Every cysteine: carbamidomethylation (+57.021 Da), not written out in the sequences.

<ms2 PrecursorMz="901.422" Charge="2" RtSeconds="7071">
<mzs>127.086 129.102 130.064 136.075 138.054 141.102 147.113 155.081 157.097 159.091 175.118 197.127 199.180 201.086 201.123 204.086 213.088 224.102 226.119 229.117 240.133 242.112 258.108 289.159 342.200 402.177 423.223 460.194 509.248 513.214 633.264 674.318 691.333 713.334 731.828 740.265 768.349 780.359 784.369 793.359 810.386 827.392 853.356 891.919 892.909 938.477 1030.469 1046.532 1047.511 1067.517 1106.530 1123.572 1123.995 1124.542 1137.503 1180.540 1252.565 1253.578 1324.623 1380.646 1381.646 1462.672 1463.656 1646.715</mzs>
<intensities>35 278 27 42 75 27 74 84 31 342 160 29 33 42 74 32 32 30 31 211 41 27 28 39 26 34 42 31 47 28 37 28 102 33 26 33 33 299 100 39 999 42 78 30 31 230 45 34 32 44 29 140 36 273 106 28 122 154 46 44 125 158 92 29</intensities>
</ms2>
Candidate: FSWGAEGQ(+0.98)KPGFGYGGR
Assignment confidence: 99%
Formula: C83H112N22O24; Calculated mass: 1800.8220 Da; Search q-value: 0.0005; Measured neutral mass: 1800.829 Da; Order not fixed by the main ion series: F1-S2, G11-F12, G13-Y14
Annotated peaks: 175.118 is y1, 289.159 is y3, 509.248 is y5, 713.334 is y7, 810.386 is y8, 938.477 is y9, 1067.517 is y10, 1124.542 is y11, 1253.578 is y12, 1324.623 is y13, 1381.646 is y14, 691.333 is y14++, 784.369 is y15++, 793.359 is y8-NH3, 460.194 is b4-H2O, 892.909 is p-NH3++, 127.086 is PG-CO internal, 155.081 is PG internal, 201.086 is AE internal, 258.108 is GAE internal, 402.177 is SWGA internal, 136.075 is imm Y, 159.091 is imm W

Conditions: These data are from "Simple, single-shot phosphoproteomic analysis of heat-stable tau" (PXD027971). Organisms in this study: Macaca mulatta and Rattus norvegicus. Sample details: material: dorsolateral prefrontal cortex; time: 28.6 years of age; age group: aged; extract: heat-stable fraction, total lysate (unenriched). The enzyme used for digestion was trypsin. Tandem mass spectra were obtained on Q Exactive.